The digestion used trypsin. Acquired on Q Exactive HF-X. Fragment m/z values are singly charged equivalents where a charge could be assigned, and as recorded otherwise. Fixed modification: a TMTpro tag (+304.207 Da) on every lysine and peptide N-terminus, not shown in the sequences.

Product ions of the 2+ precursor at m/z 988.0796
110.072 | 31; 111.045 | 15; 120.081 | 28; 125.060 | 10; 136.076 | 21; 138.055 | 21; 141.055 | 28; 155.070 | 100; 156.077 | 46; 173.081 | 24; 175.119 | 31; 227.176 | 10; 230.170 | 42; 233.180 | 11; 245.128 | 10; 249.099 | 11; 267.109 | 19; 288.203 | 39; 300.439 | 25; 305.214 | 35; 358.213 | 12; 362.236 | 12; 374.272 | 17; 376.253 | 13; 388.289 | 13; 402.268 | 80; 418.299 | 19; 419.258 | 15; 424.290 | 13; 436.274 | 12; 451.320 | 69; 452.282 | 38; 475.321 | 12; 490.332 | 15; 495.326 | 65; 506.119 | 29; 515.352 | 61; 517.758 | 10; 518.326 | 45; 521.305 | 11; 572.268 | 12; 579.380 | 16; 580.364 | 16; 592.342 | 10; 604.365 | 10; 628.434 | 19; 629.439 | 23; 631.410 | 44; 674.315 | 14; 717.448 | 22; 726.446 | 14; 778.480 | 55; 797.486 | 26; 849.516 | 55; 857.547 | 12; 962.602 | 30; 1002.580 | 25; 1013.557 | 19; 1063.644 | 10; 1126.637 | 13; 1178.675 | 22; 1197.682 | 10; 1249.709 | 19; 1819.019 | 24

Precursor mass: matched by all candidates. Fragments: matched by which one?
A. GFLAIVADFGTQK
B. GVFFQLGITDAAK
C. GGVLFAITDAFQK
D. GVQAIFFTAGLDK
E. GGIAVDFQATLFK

Chosen: C (GGVLFAITDAFQK). How many b and y ions does each candidate match? 3 for A, 2 for B, 17 for C, 2 for D and 3 for E.

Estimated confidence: almost certain, 99%
Fragment matches:
imm(F)	120.081
cleaved tag	305.214
b(1)	362.236
b(2)	419.258
y(1)	451.320
a(3)	490.332
b(3)	518.326
y(2)	579.380
b(4)	631.410
y(3)	726.446
b(5)	778.480
y(4)	797.486
b(6)	849.516
b(7)	962.602
y(6)	1013.557
b(8)	1063.644
y(7)	1126.637
b(9)	1178.675
y(8)	1197.682
b(10)	1249.709